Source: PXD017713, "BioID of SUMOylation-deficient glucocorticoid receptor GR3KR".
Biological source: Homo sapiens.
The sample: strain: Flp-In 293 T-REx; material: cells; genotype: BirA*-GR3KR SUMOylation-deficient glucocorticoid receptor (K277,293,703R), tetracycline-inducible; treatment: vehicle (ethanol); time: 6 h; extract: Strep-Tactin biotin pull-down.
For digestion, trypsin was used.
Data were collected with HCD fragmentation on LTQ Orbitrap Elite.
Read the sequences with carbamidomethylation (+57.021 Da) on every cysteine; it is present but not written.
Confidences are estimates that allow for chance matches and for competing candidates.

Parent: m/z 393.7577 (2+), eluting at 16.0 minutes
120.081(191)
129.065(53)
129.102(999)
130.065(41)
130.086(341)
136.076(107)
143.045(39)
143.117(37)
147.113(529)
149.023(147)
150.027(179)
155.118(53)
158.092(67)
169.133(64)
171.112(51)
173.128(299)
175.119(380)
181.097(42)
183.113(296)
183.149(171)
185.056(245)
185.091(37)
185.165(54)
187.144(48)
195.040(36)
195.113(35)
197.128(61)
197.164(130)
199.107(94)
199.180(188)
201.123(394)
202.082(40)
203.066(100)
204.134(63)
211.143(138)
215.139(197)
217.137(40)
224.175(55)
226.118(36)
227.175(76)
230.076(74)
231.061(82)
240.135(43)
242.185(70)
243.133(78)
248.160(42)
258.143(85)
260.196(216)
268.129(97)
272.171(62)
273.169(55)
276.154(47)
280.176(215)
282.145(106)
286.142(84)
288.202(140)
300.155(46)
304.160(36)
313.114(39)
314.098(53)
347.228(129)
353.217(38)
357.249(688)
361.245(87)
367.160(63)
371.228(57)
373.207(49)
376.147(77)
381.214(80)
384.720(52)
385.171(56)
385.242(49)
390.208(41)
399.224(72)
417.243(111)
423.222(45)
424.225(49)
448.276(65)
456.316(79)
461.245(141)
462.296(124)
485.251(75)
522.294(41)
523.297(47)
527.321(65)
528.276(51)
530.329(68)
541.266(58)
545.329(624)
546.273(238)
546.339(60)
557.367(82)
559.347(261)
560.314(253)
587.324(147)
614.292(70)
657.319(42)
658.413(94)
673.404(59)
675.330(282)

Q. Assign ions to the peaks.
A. 129.102 = y1-H2O, 130.086 = y1-NH3, 147.113 = y1, 224.175 = b2-H2O, 242.185 = b2, 260.196 = y2, 273.169 = y5(2+), 347.228 = y3, 385.242 = precursor-NH3(2+), 448.276 = y4, 527.321 = b5, 545.329 = y5, 658.413 = y6

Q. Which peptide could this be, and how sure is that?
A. KLPTSLK
Confidence: confident

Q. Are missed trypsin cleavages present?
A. Yes, 1; the enzyme did not cut after K1.

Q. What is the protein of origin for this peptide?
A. Tyrosine-protein kinase BAZ1B (BAZ1B, Q9UIG0), residues 200 to 206; the same sequence is also encoded elsewhere (other genes: 1).

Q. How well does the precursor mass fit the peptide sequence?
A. The calculated m/z equals 393.7578; accordingly, the error equals -0.3 ppm.

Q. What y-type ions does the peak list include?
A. y1, y2, y3, y4, y5 and y6.